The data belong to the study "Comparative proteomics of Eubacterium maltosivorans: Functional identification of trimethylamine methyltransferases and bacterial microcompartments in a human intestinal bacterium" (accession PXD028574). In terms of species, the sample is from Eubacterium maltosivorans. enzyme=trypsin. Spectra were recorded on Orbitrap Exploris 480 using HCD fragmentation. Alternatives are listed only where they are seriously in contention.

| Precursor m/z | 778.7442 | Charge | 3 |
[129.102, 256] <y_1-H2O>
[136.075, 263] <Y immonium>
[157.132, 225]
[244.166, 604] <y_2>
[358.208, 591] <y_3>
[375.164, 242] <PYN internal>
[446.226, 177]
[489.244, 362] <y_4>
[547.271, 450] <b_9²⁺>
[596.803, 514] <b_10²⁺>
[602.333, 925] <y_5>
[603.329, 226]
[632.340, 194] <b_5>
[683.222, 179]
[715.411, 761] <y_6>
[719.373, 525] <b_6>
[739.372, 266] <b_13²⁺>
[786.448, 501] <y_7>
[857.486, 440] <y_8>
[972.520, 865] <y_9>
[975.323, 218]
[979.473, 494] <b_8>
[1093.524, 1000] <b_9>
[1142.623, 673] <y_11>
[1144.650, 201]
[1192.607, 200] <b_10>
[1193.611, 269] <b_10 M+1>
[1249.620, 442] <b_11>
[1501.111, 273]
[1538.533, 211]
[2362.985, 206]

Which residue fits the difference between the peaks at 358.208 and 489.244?
Delta = 131.036; match: methionine (M) (residue mass 131.040).

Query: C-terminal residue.
K (lysine).

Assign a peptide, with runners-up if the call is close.
1) KFVQESPYNVGLDAAILMNPK 99%

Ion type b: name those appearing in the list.
b5, b6, b8, b9, b10, b11 and b13.

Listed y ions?
y2, y3, y4, y5, y6, y7, y8, y9 and y11.